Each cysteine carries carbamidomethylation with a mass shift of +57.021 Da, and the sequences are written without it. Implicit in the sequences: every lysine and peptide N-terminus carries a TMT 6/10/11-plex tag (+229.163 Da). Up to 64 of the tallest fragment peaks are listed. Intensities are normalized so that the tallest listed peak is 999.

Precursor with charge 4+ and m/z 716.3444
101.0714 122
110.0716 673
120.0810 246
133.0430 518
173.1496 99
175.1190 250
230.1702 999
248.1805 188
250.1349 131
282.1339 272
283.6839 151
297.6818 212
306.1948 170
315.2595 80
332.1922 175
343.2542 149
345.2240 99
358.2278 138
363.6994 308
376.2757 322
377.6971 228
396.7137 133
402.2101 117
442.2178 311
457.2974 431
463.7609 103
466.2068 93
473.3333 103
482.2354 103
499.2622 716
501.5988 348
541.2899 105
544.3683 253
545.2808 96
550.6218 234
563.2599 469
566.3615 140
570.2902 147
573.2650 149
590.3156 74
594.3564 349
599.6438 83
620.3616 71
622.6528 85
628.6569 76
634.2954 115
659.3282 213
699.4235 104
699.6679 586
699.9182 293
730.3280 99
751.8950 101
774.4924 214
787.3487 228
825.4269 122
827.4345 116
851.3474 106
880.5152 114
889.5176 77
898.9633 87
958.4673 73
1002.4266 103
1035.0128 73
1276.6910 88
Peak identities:
- 175.12: y1
- 466.21: y4
- 563.26: y5
- 282.13: y5++
- 634.30: y6
- 851.35: y8
- 343.25: b1
- 457.30: b2
- 594.36: b3
- 297.68: b3++
- 377.70: b4++
- 442.22: b5++
- 573.27: b7++
- 751.90: b8++
- 501.60: b8+++
- 825.43: b9++
- 550.62: b9+++
- 898.96: b10++
- 599.64: b10+++
- 628.66: b11+++
- 1035.01: b13++
- 402.21: y4-CH4SO
- 499.26: y5-CH4SO
- 250.13: y5-CH4SO++
- 730.33: y7-CH4SO
- 787.35: y8-CH4SO
- 315.26: a1
- 566.36: a3
- 620.36: internal FDK
- 101.07: imm(Q)
- 110.07: imm(H)
- 120.08: imm(F)
- 133.04: imm(C(cam))
- 230.17: cleaved tag
Proposed sequence: INHCEFDKFFSQGCAPGSM(+15.99)R - very strong
Modifications: oxidation on M19
Molecular formula: C118[13C]8H190N32[15N]2O36S3
Calculated monoisotopic mass: 2861.3453 Da
Precursor error: +1.1 ppm
Matched intensity: 63%
Backbone bonds with an ion: 16 of 19
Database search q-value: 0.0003
Order taken from the database: F6-D7, G17-M19

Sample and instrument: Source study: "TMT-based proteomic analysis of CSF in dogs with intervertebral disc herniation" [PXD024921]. The sample comes from Canis lupus familiaris. Digest: trypsin. The experiment used Q Exactive Plus as its mass spectrometer.